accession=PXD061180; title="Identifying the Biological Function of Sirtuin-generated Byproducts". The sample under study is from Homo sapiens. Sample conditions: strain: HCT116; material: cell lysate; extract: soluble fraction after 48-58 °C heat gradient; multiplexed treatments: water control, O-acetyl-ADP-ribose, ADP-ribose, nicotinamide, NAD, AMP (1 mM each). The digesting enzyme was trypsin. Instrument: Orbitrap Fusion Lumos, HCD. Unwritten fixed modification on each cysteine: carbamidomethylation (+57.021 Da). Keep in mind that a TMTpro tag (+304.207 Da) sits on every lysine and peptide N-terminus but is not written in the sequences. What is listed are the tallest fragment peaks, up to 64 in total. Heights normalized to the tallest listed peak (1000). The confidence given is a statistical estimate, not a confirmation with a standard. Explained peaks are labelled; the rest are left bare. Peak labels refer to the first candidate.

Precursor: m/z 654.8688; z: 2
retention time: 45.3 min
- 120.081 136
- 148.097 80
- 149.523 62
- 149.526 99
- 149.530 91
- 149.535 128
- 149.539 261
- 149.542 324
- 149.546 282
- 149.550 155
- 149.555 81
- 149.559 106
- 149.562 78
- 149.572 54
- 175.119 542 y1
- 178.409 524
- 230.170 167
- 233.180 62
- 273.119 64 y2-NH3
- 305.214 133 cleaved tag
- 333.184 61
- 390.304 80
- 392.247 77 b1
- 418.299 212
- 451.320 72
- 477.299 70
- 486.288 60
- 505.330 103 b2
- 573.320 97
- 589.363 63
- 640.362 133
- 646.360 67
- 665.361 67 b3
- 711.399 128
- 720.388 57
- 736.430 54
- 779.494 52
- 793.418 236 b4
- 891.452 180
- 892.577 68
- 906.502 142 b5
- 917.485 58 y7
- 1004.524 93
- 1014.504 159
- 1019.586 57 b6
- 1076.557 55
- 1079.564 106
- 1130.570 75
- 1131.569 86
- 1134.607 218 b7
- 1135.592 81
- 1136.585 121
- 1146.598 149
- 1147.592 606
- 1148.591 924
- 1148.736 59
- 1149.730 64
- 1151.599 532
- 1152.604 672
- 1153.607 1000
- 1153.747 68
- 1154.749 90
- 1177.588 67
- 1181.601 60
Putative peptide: SLCQLLDR, good, 90%
Modified residues: only the fixed ones
Theoretical neutral mass: 1307.7192 Da
Backbone bonds with an ion: 7 of 7
Specificity: one end was not made by the enzyme
Residues the ladder does not order: none